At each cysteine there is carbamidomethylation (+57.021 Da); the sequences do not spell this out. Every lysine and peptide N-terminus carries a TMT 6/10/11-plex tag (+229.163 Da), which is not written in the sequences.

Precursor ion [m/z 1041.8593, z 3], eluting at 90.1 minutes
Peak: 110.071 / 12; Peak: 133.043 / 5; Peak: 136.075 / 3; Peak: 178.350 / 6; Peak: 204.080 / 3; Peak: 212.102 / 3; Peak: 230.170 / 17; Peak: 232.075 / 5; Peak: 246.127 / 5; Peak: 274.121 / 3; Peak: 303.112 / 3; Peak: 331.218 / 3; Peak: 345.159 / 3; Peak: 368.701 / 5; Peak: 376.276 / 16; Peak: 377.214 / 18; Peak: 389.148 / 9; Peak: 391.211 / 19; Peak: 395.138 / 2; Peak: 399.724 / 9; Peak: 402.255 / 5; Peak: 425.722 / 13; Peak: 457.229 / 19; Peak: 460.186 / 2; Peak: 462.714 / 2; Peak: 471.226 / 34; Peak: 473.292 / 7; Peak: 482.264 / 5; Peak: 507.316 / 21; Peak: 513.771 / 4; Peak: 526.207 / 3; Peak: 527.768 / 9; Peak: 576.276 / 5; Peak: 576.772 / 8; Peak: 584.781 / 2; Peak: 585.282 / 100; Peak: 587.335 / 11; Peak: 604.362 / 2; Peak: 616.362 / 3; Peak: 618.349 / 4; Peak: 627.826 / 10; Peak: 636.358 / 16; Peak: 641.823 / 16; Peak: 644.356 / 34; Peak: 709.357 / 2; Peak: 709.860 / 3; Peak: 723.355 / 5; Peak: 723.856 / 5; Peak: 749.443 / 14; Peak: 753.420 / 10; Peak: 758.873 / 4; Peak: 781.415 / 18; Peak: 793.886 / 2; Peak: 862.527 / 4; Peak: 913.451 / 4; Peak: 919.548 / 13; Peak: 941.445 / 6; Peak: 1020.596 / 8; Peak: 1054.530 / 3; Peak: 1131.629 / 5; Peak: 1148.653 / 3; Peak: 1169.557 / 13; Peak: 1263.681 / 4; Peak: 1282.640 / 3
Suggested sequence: TAANGHCIDIYACALDQTGLLEMK
Match confidence: 99%
Backbone bonds with an ion: 21 of 23
Protein match: Protein transport protein Sec23B (SEC23B, Q15437)
Precursor neutral mass: 3122.556 Da
Residues whose order the peaks leave open: C13-L15
Identified fragments:
376.276: y1+
507.316: y2+
636.358: y3+
749.443: y4+
862.527: y5+
919.548: y6+
1020.596: y7+
1148.653: y8+
1263.681: y9+
331.218: b1+
402.255: b2+
473.292: b3+
587.335: b4+
644.356: b5+
781.415: b6+
391.211: b6++
941.445: b7+
471.226: b7++
1054.530: b8+
527.768: b8++
1169.557: b9+
585.282: b9++
1282.640: b10+
641.823: b10++
723.355: b11++
758.873: b12++
618.349: y3-H2O+
1131.629: y8-NH3+
462.714: b7-NH3++
576.276: b9-H2O++
576.772: b9-NH3++
616.362: a5+
753.420: a6+
913.451: a7+
204.080: int. AC-CO
232.075: int. AC
246.127: int. CI-CO
274.121: int. CI
303.112: int. ACA
345.159: int. CAL
389.148: int. CID
395.138: int. YAC
460.186: int. CALD
526.207: int. HCID
110.071: imm(H)
133.043: imm(C(cam))
136.075: imm(Y)
230.170: intact tag
723.856: b11++ isotope

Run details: The study's record names Homo sapiens and Mus musculus. Cryo-pulverized tumors lysed in 8M urea, LysC/trypsin digested, TMT11 labelled, high-pH RP fractionated (96 to 25 fractions); Fe-NTA phosphopeptide enrichment; Easy-nLC 1200 with Orbitrap Fusion Lumos, HCD. The sample: material: patient-derived xenograft tumor; clinical group: ER-positive breast cancer; fraction: 05. The proteins had been digested by trypsin. Fragmentation = HCD.